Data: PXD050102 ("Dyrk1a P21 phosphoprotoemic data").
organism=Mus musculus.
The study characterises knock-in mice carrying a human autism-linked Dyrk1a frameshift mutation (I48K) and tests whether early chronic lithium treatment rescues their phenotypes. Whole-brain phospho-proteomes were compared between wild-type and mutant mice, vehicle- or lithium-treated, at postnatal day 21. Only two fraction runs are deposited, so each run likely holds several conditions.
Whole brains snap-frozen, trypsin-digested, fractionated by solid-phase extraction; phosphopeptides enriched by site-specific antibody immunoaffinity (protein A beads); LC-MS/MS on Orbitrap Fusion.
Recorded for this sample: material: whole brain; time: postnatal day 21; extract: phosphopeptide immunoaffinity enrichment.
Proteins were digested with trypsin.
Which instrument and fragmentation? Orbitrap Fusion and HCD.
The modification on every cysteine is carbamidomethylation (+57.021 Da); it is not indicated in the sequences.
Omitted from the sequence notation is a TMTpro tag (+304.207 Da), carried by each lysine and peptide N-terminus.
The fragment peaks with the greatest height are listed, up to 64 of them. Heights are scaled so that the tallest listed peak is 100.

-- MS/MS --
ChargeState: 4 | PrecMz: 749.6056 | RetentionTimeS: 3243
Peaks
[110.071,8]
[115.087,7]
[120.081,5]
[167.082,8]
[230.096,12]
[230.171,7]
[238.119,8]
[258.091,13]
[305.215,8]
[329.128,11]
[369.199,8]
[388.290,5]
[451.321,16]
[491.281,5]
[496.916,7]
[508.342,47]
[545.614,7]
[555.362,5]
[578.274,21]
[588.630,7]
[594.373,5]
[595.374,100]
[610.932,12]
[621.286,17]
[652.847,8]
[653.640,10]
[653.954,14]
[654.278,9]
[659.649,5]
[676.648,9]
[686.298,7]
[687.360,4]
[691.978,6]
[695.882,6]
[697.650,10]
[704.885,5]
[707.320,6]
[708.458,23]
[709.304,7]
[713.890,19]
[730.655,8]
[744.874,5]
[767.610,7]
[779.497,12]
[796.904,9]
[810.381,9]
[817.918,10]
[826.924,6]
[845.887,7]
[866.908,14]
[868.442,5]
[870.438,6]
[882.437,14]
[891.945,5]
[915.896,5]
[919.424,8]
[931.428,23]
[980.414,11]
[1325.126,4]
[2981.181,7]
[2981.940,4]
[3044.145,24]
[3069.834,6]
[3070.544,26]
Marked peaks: 451.321: y1+ +K, 508.342: y2+ +G, 595.374: y3+ +S, 708.458: y4+ +I, 779.497: y5+ +A, 652.847: b5++, 915.896: b9++, 610.932: b9+++, 980.414: b10++ +E, 686.298: b11+++ +P, 687.360: b6-H3PO4++, 744.874: b7-H3PO4++, 866.908: b9-H3PO4++, 931.428: b10-H3PO4++, 230.096: PC-CO internal, 258.091: PC internal, 329.128: PCA internal, 305.215: intact tag
What it could be: {"KRS[Phospho]EDS[Phospho]DEDEPCAISGK": 0.99}
Modifications: phosphorylation on S3 and phosphorylation on S6; Formula: C99[13C]21H200N26[15N]6O49P2S; Calculated monoisotopic mass: 2994.3864 Da; Precursor mass error: +2.3 ppm; Matched intensity: 45%; Backbone bonds with an ion: 9 of 16; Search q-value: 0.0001; Source protein: Rho GTPase-activating protein 7 (Dlc1, Q9R0Z9); Residues: 84-100; Organism: Mus musculus